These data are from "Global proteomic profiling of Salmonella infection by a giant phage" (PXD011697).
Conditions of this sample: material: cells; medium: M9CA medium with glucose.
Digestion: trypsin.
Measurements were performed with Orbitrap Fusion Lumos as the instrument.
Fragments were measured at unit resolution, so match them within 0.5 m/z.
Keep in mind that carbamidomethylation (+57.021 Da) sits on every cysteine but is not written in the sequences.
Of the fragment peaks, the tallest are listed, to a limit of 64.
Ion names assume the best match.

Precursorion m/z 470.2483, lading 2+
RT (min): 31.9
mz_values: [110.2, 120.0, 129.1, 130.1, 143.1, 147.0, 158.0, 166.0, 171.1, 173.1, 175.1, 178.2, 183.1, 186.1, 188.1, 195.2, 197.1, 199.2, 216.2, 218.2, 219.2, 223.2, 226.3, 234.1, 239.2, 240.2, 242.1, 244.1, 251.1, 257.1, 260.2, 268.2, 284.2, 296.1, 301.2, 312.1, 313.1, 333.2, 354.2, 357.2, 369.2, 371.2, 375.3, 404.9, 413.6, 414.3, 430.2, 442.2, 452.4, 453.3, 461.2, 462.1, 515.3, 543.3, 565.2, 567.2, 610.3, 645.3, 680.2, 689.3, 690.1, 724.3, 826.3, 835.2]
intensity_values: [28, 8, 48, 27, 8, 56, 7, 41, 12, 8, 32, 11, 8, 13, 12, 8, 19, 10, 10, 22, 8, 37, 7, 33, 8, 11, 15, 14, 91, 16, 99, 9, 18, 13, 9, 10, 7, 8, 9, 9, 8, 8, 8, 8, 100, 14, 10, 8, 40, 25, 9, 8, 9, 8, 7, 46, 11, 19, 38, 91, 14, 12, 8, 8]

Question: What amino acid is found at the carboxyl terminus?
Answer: Residue: lysine (K).

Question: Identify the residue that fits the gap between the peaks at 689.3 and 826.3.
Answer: gap=137.0; residue=histidine (H); residue mass=137.1

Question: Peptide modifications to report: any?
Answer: None to report.

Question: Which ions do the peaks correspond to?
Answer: 129.1 [y1-H2O], 147.0 [y1], 223.2 [a2], 242.1 [y2-H2O], 251.1 [b2], 260.2 [y2], 375.3 [y3], 413.6 [y7²⁺], 461.2 [parent-H2O²⁺], 565.2 [b5], 680.2 [b6], 689.3 [y6], 690.1 [y6 13C], 826.3 [y7]

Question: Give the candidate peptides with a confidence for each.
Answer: LHGQEDLK [very strong]